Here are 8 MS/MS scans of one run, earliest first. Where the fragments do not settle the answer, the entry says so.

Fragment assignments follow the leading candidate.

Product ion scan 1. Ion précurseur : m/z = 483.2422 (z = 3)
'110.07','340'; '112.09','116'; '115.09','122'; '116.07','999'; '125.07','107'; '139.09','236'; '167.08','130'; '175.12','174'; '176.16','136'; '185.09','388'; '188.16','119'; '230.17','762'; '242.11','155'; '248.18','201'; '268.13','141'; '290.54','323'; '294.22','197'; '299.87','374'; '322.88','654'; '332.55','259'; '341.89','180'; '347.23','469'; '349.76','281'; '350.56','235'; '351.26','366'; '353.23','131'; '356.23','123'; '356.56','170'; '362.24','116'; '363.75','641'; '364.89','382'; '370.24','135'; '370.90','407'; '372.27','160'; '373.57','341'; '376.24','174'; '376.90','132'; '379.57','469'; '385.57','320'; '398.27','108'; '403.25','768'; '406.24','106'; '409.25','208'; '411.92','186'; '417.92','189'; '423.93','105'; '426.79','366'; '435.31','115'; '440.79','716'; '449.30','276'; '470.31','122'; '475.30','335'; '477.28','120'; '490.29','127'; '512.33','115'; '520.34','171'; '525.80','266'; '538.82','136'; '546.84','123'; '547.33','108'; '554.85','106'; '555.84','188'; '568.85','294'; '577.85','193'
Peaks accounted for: 116.07: y1 +P, 294.22: b1++ +(tmt)-K(tmt), 372.27: b2++ +R, 449.30: b4++ +PG, 185.09: y2-H3PO4, 363.75: b2-NH3++, 440.79: b4-NH3++, 112.09: immonium R-NH3, 230.17: whole tag
Likeliest peptide: (tmt)-K(tmt)RPGS(ph)TS(ph)P
Reliability: 55%
Next best: (tmt)-K(tmt)RPGST(ph)S(ph)P, probability 35%
Positional isomers that this scan does not fully resolve.
From protein: WD repeat-containing protein 74 (WDR74, Q6RFH5)

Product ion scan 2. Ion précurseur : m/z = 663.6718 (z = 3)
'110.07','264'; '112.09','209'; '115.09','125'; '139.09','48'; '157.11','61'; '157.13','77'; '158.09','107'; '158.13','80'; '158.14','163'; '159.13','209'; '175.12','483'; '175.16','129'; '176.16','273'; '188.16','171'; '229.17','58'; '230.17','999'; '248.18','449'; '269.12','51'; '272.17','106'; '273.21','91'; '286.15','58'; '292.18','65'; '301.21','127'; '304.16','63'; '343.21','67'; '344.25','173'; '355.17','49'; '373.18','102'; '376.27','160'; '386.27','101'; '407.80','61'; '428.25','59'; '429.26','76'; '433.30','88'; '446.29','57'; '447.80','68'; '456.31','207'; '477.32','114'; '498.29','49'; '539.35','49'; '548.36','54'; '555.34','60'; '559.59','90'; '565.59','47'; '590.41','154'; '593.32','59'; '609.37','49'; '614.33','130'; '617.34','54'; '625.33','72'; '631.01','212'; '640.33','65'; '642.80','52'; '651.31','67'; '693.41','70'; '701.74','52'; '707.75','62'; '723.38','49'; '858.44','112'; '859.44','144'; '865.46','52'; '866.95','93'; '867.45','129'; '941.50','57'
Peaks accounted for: 376.27: y1 +K(tmt), 477.32: y2 +T, 590.41: y3 +I, 865.46: y5 +C(cam)D, 301.21: b1 +(tmt)-A, 429.26: b2 +Q, 498.29: b3-H3PO4, 651.31: b9-H3PO4++, 273.21: a1, 631.01: precursor-H3PO4+++, 112.09: immonium R-NH3, 230.17: whole tag
Likeliest peptide: (tmt)-AQS(ph)RSREC(cam)DITK(tmt)
Reliability: 65%
Next best: (tmt)-AQSRS(ph)REC(cam)DITK(tmt), probability 25%
Positional isomers that this scan does not fully resolve.
From protein: Peptidyl-prolyl cis-trans isomerase G (PPIG, Q13427)

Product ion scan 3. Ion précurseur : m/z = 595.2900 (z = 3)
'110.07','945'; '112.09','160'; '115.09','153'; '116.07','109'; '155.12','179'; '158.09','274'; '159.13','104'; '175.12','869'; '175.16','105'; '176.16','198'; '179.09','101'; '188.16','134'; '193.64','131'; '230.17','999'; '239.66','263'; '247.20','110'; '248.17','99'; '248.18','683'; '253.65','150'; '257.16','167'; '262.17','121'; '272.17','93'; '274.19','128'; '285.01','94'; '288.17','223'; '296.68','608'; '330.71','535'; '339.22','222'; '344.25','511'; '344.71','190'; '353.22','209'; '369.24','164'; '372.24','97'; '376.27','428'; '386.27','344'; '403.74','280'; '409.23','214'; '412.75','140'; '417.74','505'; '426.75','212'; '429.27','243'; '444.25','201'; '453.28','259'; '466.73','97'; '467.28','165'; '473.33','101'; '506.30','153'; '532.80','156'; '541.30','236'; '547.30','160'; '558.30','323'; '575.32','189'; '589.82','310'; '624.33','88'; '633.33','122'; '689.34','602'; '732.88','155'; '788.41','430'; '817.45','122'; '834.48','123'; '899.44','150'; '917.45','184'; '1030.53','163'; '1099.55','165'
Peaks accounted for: 175.12: y1 +R, 274.19: y2 +V, 386.27: b1 +(tmt)-R, 193.64: b1++, 262.17: b2++ +H, 466.73: b5++ +S(ph)LE, 158.09: y1-NH3, 257.16: y2-NH3, 444.25: y4-CH4SO, 558.30: y5-CH4SO, 689.34: y6-CH4SO, 788.41: y7-CH4SO, 917.45: y8-CH4SO, 1030.53: y9-CH4SO, 506.30: b2-NH3, 253.65: b2-NH3++, 296.68: b3-H3PO4++, 353.22: b4-H3PO4++, 834.48: b5-H3PO4, 417.74: b5-H3PO4++, 467.28: b6-H3PO4++, 532.80: b7-H3PO4++, 589.82: b8-H3PO4++, 633.33: b9-H3PO4++, 110.07: immonium H, 112.09: immonium R-NH3, 230.17: whole tag
Likeliest peptide: (tmt)-RHS(ph)LEVMNSM(ox)VR
Reliability: 99%
Next best: nothing close
From protein: Tyrosine-protein phosphatase non-receptor type 14 (PTPN14, Q15678) | Order taken from the database: S3-E5, V6-M10

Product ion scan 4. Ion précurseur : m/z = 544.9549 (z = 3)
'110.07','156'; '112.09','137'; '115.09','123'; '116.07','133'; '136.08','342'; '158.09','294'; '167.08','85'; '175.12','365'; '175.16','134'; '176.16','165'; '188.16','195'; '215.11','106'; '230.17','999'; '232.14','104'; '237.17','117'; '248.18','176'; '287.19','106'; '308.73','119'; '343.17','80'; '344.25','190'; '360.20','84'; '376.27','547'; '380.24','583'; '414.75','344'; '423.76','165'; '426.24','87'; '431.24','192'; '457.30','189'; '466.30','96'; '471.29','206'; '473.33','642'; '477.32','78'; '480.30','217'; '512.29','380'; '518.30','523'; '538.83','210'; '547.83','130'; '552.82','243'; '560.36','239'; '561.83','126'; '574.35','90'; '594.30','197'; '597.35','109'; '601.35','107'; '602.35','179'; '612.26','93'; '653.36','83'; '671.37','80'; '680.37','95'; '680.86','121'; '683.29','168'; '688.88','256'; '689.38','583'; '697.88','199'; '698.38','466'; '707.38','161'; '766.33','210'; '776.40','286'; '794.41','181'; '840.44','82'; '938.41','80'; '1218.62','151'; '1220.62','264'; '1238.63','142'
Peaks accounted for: 175.12: y1 +R, 232.14: y2 +G, 360.20: y3 +Q, 431.24: y4 +A, 594.30: y5 +Y, 707.38: y6 +L, 287.19: b1 +(tmt)-G, 380.24: b3++ +K(tmt)D, 158.09: y1-NH3, 215.11: y2-NH3, 343.17: y3-NH3, 776.40: y7-H3PO4, 414.75: b4-H3PO4++, 471.29: b5-H3PO4++, 552.82: b6-H3PO4++, 512.29: precursor-H3PO4+++, 112.09: immonium R-NH3, 136.08: immonium Y, 230.17: whole tag
Likeliest peptide: (tmt)-GK(tmt)DS(ph)LYAQGR
Reliability: 99%
Next best: nothing close
From protein: Ribosomal protein eL42-like (RPL36AL, Q969Q0) | Order taken from the database: K2-D3

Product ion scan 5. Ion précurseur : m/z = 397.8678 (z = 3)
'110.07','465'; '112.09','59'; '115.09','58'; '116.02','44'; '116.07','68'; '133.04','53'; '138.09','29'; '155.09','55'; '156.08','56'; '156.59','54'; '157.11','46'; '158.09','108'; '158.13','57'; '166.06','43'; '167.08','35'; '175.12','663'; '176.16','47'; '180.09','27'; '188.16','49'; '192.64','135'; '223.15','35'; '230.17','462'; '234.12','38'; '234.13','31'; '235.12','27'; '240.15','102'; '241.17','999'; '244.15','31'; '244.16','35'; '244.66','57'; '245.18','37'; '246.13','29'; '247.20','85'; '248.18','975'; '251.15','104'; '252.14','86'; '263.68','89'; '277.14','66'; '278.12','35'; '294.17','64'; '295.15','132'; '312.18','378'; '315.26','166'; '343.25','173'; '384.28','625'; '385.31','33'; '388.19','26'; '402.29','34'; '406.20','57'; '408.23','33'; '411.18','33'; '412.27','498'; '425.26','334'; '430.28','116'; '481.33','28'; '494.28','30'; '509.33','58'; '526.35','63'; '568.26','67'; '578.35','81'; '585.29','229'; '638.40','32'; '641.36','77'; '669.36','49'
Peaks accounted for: 175.12: y1 +R, 312.18: y2 +H, 156.59: y2++, 425.26: y3 +L, 585.29: y4 +C(cam), 343.25: b1 +(tmt)-L, 157.11: y1-H2O, 158.09: y1-NH3, 294.17: y2-H2O, 295.15: y2-NH3, 408.23: y3-NH3, 568.26: y4-NH3, 412.27: b2-H3PO4, 509.33: b3-H3PO4, 669.36: b4-H3PO4, 315.26: a1, 411.18: int C(cam)LH, 110.07: immonium H, 112.09: immonium R-NH3, 133.04: immonium C(cam), 230.17: whole tag
Likeliest peptide: (tmt)-LS(ph)PC(cam)LHR
Reliability: 99%
Next best: nothing close
From protein: Protein FAM117A (FAM117A, Q9C073) | Order taken from the database: S2-P3

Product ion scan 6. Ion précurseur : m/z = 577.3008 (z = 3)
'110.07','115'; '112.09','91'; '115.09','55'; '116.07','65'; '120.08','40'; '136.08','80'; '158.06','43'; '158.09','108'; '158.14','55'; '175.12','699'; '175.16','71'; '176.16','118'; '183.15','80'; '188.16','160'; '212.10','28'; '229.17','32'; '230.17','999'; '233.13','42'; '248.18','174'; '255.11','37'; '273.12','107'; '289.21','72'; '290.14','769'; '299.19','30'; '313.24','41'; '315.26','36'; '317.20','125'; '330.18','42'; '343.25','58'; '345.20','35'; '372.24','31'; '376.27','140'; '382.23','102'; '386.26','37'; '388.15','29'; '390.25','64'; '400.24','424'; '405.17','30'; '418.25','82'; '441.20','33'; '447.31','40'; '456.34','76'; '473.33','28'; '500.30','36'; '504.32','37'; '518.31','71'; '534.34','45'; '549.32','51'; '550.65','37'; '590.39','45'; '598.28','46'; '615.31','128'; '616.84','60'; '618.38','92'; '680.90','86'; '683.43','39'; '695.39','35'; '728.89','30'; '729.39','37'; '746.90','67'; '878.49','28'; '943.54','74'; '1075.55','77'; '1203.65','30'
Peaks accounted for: 175.12: y1 +R, 290.14: y2 +D, 405.17: y3 +D, 615.31: y5 +PI, 616.84: y8++ +PYK(tmt), 317.20: b1 +(tmt)-S, 158.09: y1-NH3, 273.12: y2-NH3, 388.15: y3-NH3, 598.28: y5-NH3, 400.24: b2-H3PO4, 289.21: a1, 441.20: int PIDD, 618.38: int PYK(tmt), 683.43: int K(tmt)PID, 943.54: int PYK(tmt)PID, 112.09: immonium R-NH3, 136.08: immonium Y, 230.17: whole tag
Likeliest peptide: (tmt)-ST(ph)PYK(tmt)PIDDR
Reliability: 85%
Next best: (tmt)-STPY(ph)K(tmt)PIDDR, probability 15%
Positional isomers that this scan does not fully resolve.
From protein: ATPase family gene 2 protein homolog A (AFG2A, Q8NB90) | Order taken from the database: P3-K5, P6-I7

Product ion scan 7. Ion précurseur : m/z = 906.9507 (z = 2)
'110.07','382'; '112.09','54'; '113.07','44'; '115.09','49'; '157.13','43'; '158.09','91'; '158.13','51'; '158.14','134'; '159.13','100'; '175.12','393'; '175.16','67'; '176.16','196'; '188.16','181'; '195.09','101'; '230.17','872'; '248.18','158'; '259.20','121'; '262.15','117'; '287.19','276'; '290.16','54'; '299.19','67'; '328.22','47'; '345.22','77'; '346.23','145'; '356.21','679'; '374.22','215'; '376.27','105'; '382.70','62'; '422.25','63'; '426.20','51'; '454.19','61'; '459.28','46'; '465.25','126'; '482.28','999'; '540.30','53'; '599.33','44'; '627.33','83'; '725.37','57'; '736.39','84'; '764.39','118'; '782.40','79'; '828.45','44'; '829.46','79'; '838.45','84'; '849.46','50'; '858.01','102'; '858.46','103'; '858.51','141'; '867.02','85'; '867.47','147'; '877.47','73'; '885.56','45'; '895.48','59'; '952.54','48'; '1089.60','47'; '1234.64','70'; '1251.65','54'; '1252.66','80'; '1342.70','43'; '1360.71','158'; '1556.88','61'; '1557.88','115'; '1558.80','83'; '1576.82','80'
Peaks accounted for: 175.12: y1 +R, 345.22: y3 +GL, 482.28: y4 +H, 725.37: y7 +GAD, 838.45: y8 +L, 287.19: b1 +(tmt)-G, 454.19: b2 +S(ph), 158.09: y1-NH3, 465.25: y4-NH3, 356.21: b2-H3PO4, 540.30: b4-H3PO4, 627.33: b5-H3PO4, 764.39: b6-H3PO4, 877.47: b7-H3PO4, 259.20: a1, 426.20: a2, 195.09: int HG, 110.07: immonium H, 112.09: immonium R-NH3, 230.17: whole tag
Likeliest peptide: (tmt)-GS(ph)PSSHLLGADHGLR
Reliability: 60%
Next best: (tmt)-GSPS(ph)SHLLGADHGLR, probability 25%; (tmt)-GSPSS(ph)HLLGADHGLR, probability 15%
Positional isomers that this scan does not fully resolve.
From protein: Pre-mRNA-processing factor 40 homolog B (PRPF40B, Q6NWY9)

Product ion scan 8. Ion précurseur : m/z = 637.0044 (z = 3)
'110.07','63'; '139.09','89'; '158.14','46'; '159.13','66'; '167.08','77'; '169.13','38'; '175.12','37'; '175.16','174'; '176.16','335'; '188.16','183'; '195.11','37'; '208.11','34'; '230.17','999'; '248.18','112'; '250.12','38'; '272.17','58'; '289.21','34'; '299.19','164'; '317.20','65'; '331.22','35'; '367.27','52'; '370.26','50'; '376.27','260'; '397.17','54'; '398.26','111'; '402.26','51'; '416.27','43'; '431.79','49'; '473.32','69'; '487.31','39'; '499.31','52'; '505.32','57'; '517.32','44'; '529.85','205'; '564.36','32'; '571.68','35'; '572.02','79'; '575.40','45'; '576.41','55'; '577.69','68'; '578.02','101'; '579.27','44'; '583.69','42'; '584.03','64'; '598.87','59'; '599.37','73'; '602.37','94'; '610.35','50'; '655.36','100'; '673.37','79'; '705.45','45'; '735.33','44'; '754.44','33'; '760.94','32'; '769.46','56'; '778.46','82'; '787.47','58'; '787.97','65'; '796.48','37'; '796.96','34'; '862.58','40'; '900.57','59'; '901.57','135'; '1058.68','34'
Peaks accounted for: 376.27: y1 +K(tmt), 367.27: y2++ +K(tmt), 862.58: y3 +E, 431.79: y3++, 529.85: y5++ +PV, 317.20: b1 +(tmt)-S, 416.27: b2 +V, 517.32: b3 +T, 564.36: y6-H3PO4++, 398.26: b2-H2O, 499.31: b3-H2O, 289.21: a1, 230.17: whole tag
Likeliest peptide: (tmt)-SVTS(ph)S(ph)PVEK(tmt)K(tmt)
Reliability: 80%
Next best: (tmt)-SVT(ph)SS(ph)PVEK(tmt)K(tmt), probability 10%; (tmt)-S(ph)VTSS(ph)PVEK(tmt)K(tmt), probability 10%
Positional isomers that this scan does not fully resolve.
From protein: Meiosis regulator and mRNA stability factor 1 (MARF1, Q9Y4F3)

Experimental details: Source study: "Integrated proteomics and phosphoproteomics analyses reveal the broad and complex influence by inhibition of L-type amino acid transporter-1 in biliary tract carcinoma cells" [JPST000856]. The biological material was derived from Homo sapiens. Cells treated with JPH203 for 1 day; proteins digested, TMT-labelled, phosphopeptides enriched by immobilized metal affinity chromatography (IMAC) or whole proteome analysed; fractionated; LC-MS/MS on Q Exactive with MS2-based TMT quantitation. Cleavage enzyme: trypsin. MS used: Q Exactive.